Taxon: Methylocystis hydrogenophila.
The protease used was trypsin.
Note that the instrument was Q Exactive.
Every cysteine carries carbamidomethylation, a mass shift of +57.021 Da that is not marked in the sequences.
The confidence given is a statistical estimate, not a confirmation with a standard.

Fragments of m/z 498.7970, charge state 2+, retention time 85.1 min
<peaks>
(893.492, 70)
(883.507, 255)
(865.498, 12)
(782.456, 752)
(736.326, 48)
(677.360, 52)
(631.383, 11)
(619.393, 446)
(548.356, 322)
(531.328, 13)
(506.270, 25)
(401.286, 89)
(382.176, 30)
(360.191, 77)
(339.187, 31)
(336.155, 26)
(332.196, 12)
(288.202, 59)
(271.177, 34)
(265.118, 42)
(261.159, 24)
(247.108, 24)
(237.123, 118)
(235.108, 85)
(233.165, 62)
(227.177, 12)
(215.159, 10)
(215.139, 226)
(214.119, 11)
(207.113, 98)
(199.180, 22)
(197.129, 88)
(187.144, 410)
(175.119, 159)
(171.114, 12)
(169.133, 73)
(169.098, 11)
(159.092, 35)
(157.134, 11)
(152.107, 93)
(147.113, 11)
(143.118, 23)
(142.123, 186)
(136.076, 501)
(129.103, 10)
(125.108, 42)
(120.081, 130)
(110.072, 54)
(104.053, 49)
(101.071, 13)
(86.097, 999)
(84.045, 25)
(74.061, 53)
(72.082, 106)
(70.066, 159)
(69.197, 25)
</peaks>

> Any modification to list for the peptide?
No, nothing to report.

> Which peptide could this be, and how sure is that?
LTYAFLLR (secure, 99%)

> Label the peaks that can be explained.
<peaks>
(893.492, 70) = ?
(883.507, 255) = y(7)
(865.498, 12) = y(7)-18
(782.456, 752) = y(6)
(736.326, 48) = ?
(677.360, 52) = ?
(631.383, 11) = ?
(619.393, 446) = y(5)
(548.356, 322) = y(4)
(531.328, 13) = y(4)-17
(506.270, 25) = ?
(401.286, 89) = y(3)
(382.176, 30) = internal YAF
(360.191, 77) = b(3)-18
(339.187, 31) = ?
(336.155, 26) = internal TYA
(332.196, 12) = internal AFL
(288.202, 59) = y(2)
(271.177, 34) = y(2)-17
(265.118, 42) = internal TY
(261.159, 24) = internal FL
(247.108, 24) = internal TY-18
(237.123, 118) = internal TY-28
(235.108, 85) = internal YA
(233.165, 62) = internal FL-28
(227.177, 12) = internal LL
(215.159, 10) = ?
(215.139, 226) = b(2)
(214.119, 11) = ?
(207.113, 98) = internal YA-28
(199.180, 22) = internal LL-28
(197.129, 88) = b(2)-18
(187.144, 410) = a(2)
(175.119, 159) = y(1)
(171.114, 12) = ?
(169.133, 73) = ?
(169.098, 11) = ?
(159.092, 35) = ?
(157.134, 11) = ?
(152.107, 93) = ?
(147.113, 11) = ?
(143.118, 23) = ?
(142.123, 186) = ?
(136.076, 501) = imm(Y)
(129.103, 10) = ?
(125.108, 42) = ?
(120.081, 130) = imm(F)
(110.072, 54) = ?
(104.053, 49) = ?
(101.071, 13) = ?
(86.097, 999) = imm(L/I)
(84.045, 25) = ?
(74.061, 53) = imm(T)
(72.082, 106) = ?
(70.066, 159) = ?
(69.197, 25) = ?
</peaks>

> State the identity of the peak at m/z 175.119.
The peak at m/z 175.119 is y(1): the last residue (R), charge 1+.

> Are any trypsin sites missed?
None present.